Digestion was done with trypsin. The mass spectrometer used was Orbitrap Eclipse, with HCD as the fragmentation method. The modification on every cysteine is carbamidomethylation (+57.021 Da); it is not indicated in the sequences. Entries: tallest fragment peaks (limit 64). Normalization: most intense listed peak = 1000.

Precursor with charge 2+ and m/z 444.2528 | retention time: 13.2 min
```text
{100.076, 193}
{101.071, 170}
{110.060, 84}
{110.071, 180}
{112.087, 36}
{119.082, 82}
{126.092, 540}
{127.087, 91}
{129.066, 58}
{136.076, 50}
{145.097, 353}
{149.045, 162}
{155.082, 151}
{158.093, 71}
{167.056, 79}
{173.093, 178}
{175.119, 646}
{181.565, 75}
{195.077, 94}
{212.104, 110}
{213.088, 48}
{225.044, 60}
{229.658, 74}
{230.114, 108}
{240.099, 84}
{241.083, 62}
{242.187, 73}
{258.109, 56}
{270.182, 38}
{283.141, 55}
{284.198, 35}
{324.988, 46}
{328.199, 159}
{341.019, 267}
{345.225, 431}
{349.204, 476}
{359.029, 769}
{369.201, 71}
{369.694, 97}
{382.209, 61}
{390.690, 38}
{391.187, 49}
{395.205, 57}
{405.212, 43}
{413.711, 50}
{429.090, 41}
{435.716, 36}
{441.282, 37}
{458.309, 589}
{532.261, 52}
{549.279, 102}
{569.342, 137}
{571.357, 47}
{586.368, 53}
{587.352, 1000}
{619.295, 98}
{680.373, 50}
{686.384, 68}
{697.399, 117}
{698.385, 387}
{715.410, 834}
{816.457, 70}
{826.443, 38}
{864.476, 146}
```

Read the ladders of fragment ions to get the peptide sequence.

For the precursor at m/z 444.2528 in charge state 2+, the neutral mass is 886.491 Da.

We read the y series from the C-terminus, starting from water plus a proton (19.018):
y1 175.119: +156.101 = R
y ion 345.225: +170.106 = possibly A + V, or G + L/I
y ion 458.309: +113.084 = L/I
y ion 587.352: +129.043 = E
y ion 715.410: +128.058 = Q
y ion 816.457: +101.047 = T
The last y ion falls 71.04 short of MH+, which corresponds to A

Putting the steps together: ATQEL[170.106]R. This is not a full sequence. I and L are not distinguished.

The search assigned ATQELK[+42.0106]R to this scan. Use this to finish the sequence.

170.106: K[+42.0106], 170.106 by calculation
Whole peptide: calculated 886.487 Da, measured 886.491.

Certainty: confident, 99%
Annotated peaks:
175.119  y1
345.225  y2
458.309  y3
587.352  y4
715.410  y5
816.457  y6
173.093  b2
158.093  y1-NH3
328.199  y2-NH3
441.282  y3-NH3
569.342  y4-H2O
697.399  y5-H2O
698.385  y5-NH3
349.204  y5-H2O²⁺
155.082  b2-H2O
283.141  b3-H2O
145.097  a2
212.104  internal TQ-H2O
230.114  internal TQ
240.099  internal QE-H2O
258.109  internal QE
284.198  internal LK[+42.0106]
101.071  Q immonium
112.087  R-NH3 immonium
126.092  K(ac)-NH3 immonium